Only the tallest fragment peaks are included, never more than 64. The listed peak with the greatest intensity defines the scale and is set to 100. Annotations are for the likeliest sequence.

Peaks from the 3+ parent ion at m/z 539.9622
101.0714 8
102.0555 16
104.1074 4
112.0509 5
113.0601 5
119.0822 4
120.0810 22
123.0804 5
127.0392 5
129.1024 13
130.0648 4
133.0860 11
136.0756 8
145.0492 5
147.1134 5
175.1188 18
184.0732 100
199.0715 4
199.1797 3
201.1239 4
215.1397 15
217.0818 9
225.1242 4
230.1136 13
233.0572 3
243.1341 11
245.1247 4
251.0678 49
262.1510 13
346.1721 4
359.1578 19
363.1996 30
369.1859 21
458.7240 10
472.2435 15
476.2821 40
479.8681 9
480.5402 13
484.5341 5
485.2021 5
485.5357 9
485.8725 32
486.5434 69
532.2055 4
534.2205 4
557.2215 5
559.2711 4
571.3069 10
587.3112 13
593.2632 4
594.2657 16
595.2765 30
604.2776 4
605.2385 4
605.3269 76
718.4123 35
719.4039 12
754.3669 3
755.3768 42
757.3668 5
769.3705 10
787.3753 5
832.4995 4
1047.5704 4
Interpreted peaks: 101.07 (imm(Q)) | 102.06 (imm(E)) | 175.12 (y1) | 230.11 (b2) | 245.12 (y2-17) | 262.15 (y2) | 346.17 (y3-17) | 359.16 (b3) | 363.20 (y3) | 472.24 (b4) | 476.28 (y4) | 571.31 (b5) | 587.31 (y5-18) | 605.33 (y5) | 718.41 (y6) | 769.37 (b7-18) | 787.38 (b7) | 1047.57 (y9)
Best candidate: TQELVSELIELTSR, 0.99
Modifications: none; Elemental formula: C69H120N18O26; Share of listed intensity explained: 35%; Bonds covered: 11 of 13; Organism: Chlorella vulgaris; Neutral mass: 1616.865 Da

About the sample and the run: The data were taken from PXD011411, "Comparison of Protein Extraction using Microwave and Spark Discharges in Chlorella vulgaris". The sample was sourced from Chlorella vulgaris. Recorded for this sample: material: whole cells; treatment: spark discharge; extract: pellet; time: directly processed. Protein cleavage by trypsin. Peptides were fragmented with HCD and the spectra were recorded on Q Exactive.